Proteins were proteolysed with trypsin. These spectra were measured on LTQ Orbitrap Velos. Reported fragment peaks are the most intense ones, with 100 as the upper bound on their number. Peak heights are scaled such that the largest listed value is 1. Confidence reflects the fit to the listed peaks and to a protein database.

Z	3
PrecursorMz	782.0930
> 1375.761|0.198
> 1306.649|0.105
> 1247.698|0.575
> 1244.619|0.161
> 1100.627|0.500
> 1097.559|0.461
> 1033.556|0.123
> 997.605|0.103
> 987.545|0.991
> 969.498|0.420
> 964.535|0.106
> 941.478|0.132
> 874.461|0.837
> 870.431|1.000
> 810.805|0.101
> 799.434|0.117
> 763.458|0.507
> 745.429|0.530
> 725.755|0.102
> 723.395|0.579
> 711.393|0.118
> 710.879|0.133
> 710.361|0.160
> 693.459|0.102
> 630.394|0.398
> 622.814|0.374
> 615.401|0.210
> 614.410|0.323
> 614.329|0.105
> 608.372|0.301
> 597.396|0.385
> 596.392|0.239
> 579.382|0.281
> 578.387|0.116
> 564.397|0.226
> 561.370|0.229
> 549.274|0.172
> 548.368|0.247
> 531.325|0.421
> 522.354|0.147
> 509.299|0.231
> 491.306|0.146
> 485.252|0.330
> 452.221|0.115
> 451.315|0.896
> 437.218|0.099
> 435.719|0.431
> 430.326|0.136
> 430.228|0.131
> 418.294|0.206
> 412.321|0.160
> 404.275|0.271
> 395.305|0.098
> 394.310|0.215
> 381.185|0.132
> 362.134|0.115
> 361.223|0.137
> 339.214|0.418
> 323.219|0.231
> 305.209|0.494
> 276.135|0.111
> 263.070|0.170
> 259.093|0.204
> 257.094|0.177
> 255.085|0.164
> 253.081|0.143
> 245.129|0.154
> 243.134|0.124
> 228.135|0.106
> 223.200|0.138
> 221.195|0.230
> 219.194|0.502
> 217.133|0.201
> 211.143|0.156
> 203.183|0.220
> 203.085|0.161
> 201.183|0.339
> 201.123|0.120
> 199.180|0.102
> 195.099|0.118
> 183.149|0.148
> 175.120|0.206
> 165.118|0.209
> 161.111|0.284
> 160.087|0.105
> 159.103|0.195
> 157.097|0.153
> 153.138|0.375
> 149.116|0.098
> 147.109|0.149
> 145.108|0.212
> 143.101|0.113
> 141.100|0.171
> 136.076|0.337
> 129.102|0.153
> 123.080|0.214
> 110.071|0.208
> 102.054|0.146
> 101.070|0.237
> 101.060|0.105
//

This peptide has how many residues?
Peptide length = 18 residues.

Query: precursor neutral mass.
2343.257 Da, i.e. (m/z − 1.00728) × 3.

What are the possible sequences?
(itraq8)-GFVDM(ox)VQFLLEDVGLSVR, 99%

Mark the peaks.
  101.070 Q immonium
  102.054 E immonium
  175.120 y1
  361.223 y3
  509.299 b2
  531.325 y5
  608.372 b3
  630.394 y6
  723.395 b4
  745.429 y7
  870.431 b5
  874.461 y8
  969.498 b6
  987.545 y9
  1033.556 b7-CH4SO
  1097.559 b7
  1100.627 y10
  1244.619 b8
  1247.698 y11
  1375.761 y12

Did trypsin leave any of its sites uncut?
No.

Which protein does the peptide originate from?
GAF domain-containing protein (PTTT1_LOCUS55547, A0A8J9SKT0), residues 472 to 489.

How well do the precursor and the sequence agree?
The error is +5.1 ppm, given a calculated m/z of 782.0890.

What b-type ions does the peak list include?
b2, b3, b4, b5, b6, b7 and b8.